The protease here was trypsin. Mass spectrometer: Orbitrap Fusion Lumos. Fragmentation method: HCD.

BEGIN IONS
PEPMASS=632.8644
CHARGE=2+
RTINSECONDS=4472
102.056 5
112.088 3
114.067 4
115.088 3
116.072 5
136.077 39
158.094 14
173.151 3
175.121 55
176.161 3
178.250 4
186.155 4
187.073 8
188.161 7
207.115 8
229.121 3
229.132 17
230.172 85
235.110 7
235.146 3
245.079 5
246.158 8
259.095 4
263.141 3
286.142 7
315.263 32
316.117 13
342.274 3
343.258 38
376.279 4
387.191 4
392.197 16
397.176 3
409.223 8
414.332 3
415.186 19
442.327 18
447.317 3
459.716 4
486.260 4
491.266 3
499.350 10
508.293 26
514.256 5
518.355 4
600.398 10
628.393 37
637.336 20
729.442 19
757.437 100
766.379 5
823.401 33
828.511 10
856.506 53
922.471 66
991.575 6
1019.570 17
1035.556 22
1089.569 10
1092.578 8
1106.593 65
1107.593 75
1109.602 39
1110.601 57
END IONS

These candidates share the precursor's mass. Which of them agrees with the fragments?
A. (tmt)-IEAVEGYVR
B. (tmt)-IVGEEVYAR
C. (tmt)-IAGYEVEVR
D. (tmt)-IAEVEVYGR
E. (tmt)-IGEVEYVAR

(B)

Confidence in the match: 0.99
Fragment assignments: 102.06 is immonium E | 112.09 is immonium R-17 | 136.08 is immonium Y | 158.09 is y1-17 | 175.12 is y1 | 187.07 is GE internal | 207.12 is YA-28 internal | 229.12 is EV internal | 229.13 is y2-17 | 230.17 is intact tag | 235.11 is YA internal | 235.15 is VY-28 internal | 246.16 is y2 | 259.10 is EE internal | 263.14 is VY internal | 286.14 is VGE internal | 315.26 is a1 | 316.12 is GEE internal | 343.26 is b1 | 392.20 is y3-17 | 409.22 is y3 | 414.33 is a2 | 415.19 is VGEE internal | 442.33 is b2 | 491.27 is y4-17 | 499.35 is b3 | 508.29 is y4 | 600.40 is a4 | 628.39 is b4 | 637.34 is y5 | 729.44 is a5 | 757.44 is b5 | 766.38 is y6 | 823.40 is y7 | 828.51 is a6 | 856.51 is b6 | 922.47 is y8 | 991.58 is a7 | 1019.57 is b7